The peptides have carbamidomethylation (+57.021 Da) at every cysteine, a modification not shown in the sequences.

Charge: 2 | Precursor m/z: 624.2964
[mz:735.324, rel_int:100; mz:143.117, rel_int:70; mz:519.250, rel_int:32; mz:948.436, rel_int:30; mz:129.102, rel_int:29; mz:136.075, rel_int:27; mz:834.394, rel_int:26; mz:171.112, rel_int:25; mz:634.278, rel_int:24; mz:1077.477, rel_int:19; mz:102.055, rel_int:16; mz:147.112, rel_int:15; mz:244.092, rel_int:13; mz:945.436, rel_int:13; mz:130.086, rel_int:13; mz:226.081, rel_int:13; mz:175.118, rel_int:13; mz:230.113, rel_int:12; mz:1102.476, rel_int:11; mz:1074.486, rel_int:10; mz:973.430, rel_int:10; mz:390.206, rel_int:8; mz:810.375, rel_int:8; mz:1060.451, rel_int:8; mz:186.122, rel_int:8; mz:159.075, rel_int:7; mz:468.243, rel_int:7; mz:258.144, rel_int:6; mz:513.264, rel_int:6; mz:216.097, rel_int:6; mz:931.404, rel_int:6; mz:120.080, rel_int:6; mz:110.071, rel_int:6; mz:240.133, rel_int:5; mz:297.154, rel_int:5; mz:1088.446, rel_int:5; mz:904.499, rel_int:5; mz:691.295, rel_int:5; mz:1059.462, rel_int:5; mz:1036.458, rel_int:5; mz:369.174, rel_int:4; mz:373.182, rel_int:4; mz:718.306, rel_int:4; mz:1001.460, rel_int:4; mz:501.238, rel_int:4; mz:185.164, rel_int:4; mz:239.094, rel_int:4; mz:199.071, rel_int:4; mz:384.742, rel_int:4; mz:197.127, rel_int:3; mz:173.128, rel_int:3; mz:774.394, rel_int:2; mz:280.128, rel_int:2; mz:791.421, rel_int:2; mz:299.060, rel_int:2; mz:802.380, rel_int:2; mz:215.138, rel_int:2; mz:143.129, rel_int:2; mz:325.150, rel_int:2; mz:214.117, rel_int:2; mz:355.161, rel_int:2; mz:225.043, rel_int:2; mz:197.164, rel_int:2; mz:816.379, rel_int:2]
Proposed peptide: GIENVTDENTR (high, 99%)
Modifications: none; Chemical formula: C49H82N16O22; Precursor mass error: -0.6 ppm; Protein: Sulfotransferase domain-containing protein (MEDL_15578, A0A8S3R715); Protein's organism: Mytilus edulis; Measured neutral mass: 1246.578 Da; Residues the ladder does not order: G1-I2, N9-T10
Fragment ions: imm. E 102.055, a_2+ 143.117, b_2+ 171.112, y_1+ 175.118, internal-NV-CO 186.122, internal-NV 214.117, internal-NT 216.097, internal-EN-H2O 226.081, internal-EN 244.092, y_3-NH3+ 373.182, y_3+ 390.206, y_4-H2O+ 501.238, b_5+ 513.264, y_4+ 519.250, y_5+ 634.278, y_6+ 735.324, y_7-H2O+ 816.379, y_7+ 834.394, y_8-NH3+ 931.404, y_8+ 948.436, y_9-H2O+ 1059.462, y_9-NH3+ 1060.451, y_9+ 1077.477

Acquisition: Taxon: Mytilus edulis. The sample: material: digestive gland mitochondria; extract: phosphoprotein enrichment; treatment: hypoxia-reoxygenation (10 min anoxia, 15 min reoxygenation). Proteins were cut into peptides with trypsin. These spectra were measured on Q Exactive.